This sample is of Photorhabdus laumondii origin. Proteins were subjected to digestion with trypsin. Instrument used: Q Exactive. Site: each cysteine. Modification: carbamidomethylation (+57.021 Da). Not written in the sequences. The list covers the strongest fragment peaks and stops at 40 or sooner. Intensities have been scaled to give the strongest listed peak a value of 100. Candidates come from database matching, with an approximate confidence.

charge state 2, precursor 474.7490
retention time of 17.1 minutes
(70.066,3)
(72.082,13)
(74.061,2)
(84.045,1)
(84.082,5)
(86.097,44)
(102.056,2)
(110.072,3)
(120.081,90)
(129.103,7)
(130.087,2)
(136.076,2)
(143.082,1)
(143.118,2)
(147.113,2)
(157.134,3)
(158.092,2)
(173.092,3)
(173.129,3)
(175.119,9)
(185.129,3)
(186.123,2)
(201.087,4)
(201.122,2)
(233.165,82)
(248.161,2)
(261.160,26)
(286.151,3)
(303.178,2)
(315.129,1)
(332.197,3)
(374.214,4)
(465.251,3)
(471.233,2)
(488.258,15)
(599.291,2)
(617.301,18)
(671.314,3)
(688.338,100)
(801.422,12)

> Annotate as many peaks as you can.
84.05 [E-H2O immonium], 86.10 [L/I immonium], 102.06 [E immonium], 120.08 [F immonium], 157.13 [LA-CO internal], 158.09 [y1-NH3], 173.09 [AE-CO internal], 175.12 [y1], 185.13 [LA internal], 201.09 [AE internal], 233.17 [a2], 261.16 [b2], 286.15 [y2-NH3], 303.18 [y2], 315.13 [AEN internal], 332.20 [b3], 374.21 [y3], 471.23 [y4-NH3], 488.26 [y4], 599.29 [y5-H2O], 617.30 [y5], 671.31 [y6-NH3], 688.34 [y6], 801.42 [y7]

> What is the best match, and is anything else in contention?
FLAENAQR (confidence 99%)